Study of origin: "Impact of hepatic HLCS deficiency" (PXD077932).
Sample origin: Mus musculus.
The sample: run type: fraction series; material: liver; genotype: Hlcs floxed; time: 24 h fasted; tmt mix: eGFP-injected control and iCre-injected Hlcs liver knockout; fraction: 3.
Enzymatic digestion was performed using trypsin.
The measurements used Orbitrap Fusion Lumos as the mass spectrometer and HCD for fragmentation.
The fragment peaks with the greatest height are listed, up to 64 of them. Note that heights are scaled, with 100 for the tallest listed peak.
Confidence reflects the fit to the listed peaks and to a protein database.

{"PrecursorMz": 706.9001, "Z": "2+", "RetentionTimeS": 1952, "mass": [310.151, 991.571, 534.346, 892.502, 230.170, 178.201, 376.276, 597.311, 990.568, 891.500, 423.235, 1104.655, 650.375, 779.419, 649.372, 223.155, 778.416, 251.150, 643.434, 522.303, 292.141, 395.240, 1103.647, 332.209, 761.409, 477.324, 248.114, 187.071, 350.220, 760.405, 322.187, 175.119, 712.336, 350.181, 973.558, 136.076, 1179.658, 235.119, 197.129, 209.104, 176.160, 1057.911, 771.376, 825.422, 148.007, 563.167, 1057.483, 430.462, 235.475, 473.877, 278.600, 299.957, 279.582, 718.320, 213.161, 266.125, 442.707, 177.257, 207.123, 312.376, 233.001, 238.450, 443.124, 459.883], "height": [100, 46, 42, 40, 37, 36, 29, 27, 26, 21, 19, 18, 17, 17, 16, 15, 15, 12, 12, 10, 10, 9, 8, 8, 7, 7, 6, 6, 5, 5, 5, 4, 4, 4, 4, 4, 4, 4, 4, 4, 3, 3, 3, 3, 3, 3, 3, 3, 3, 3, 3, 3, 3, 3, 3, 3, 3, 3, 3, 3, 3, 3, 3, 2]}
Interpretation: TAHIVLEDGTK[+229.1629] (confidence 99%)
Monoisotopic mass: 1411.7874 Da | Precursor error: -1.2 ppm | Explained intensity: 54%
Fragment annotation: 209.104 internal AH, 213.161 internal IV, 223.155 internal HI-CO, 230.170 tag ion, 251.150 internal HI, 292.141 b_3-H2O+, 310.151 b_3+, 322.187 internal AHI, 350.220 internal HIV, 376.276 y_1+, 395.240 a_4+, 423.235 b_4+, 477.324 y_2+, 522.303 b_5+, 534.346 y_3+, 649.372 y_4+, 760.405 y_5-H2O+, 778.416 y_5+, 891.500 y_6+, 990.568 y_7+, 1103.647 y_8+